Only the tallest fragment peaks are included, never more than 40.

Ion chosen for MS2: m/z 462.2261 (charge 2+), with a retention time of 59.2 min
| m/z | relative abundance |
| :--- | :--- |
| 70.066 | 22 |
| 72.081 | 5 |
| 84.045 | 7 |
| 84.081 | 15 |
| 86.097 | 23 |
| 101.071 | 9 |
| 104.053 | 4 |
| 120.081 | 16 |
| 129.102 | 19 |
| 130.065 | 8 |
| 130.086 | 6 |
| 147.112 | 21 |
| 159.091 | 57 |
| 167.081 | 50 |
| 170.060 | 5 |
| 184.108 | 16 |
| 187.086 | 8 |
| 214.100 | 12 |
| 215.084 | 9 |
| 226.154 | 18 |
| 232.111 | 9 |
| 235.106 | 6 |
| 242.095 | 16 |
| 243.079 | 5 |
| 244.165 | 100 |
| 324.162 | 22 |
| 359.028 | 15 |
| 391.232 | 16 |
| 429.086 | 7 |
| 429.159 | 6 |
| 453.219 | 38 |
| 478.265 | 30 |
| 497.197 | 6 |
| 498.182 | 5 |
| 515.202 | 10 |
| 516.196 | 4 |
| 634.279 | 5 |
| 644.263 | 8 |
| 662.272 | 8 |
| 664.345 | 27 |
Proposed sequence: QMWSFPK
Match probability: 0.99
Lower-ranked matches: none
Modifications: none; Formula: C44H62N10O10S; Bonds covered: 5 of 6; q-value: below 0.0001; Source protein: Uncharacterized protein (A0A7M7TCF4)
Peaks accounted for: 147.11 y(1)+ +K, 244.17 y(2)+ +P, 391.23 y(3)+ +F, 478.27 y(4)+ +S, 664.35 y(5)+ +W, 129.10 y(1)-H2O+, 130.09 y(1)-NH3+, 226.15 y(2)-H2O+, 324.16 y(5)-NH3++, 242.10 b(2)-H2O+, 243.08 b(2)-NH3+, 429.16 b(3)-NH3+, 515.20 b(4)-H2O+, 662.27 b(5)-H2O+, 101.07 a(1)+, 232.11 a(2)+, 453.22 prec-H2O++, 235.11 int. SF, 70.07 immonium P, 84.05 immonium Q-NH3, 84.08 immonium K-NH3, 104.05 immonium M, 120.08 immonium F, 159.09 immonium W

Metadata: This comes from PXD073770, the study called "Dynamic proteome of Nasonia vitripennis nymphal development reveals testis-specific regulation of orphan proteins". Sample species: Nasonia vitripennis. The sample was digested using trypsin. The instrument was Q Exactive HF.